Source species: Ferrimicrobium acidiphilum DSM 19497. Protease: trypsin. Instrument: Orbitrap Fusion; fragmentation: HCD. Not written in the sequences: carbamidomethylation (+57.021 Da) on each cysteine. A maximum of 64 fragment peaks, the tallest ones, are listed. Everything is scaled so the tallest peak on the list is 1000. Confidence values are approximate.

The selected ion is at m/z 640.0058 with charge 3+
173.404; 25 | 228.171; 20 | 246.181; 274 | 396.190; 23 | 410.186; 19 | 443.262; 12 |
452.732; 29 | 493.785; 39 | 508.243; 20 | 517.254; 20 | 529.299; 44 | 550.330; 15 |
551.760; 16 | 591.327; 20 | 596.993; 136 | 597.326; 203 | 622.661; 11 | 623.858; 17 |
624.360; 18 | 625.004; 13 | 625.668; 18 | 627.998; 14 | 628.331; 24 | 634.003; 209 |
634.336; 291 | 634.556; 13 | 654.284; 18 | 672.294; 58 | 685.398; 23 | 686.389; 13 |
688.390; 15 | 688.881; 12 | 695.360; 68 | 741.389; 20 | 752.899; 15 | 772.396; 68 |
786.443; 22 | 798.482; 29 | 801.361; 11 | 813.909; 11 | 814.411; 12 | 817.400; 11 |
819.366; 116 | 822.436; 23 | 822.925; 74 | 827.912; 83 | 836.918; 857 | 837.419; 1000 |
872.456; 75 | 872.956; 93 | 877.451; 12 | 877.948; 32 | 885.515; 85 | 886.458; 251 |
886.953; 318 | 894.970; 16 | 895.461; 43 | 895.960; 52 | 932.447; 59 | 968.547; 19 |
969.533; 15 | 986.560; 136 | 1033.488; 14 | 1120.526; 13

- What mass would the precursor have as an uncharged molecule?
  Result 1916.996 Da; calc: (m/z − 1.00728) × 3.

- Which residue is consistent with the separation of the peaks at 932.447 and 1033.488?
  With a residue mass of 101.048, threonine (T) matches the gap of 101.041.

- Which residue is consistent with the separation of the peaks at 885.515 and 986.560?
  With a residue mass of 101.048, threonine (T) matches the gap of 101.045.

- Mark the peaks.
    246.18 y2 +VK
  529.30 y5 +PGE
  685.40 y6 +R
  798.48 y7 +I
  885.52 y8 +S
  443.26 y8²⁺
  986.56 y9 +T
  493.79 y9²⁺
  550.33 y10²⁺ +L
  623.86 y11²⁺ +F
  752.90 y13²⁺ +EE
  596.99 y15³⁺ +QR
  672.29 b5
  819.37 b6 +F
  410.19 b6²⁺
  932.45 b7 +L
  1033.49 b8 +T
  517.25 b8²⁺
  1120.53 b9 +S
  695.36 b11²⁺ +IR
  772.40 b13²⁺ +PG
  836.92 b14²⁺ +E
  886.46 b15²⁺ +V
  228.17 y2-H2O
  968.55 y9-H2O
  969.53 y9-NH3
  822.44 y14-NH3²⁺
  654.28 b5-H2O
  508.24 b8-H2O²⁺
  551.76 b9-H2O²⁺
  827.91 b14-H2O²⁺
  877.45 b15-H2O²⁺
  634.00 precursor-H2O³⁺
  634.34 precursor-NH3³⁺
  597.33 y15³⁺ iso1
  624.36 y11²⁺ iso1
  837.42 b14²⁺ iso1
  886.95 b15²⁺ iso1

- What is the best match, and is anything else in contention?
  EQREEFLTSIRPGEVK
Chance of being right: 99%
Close rivals: none close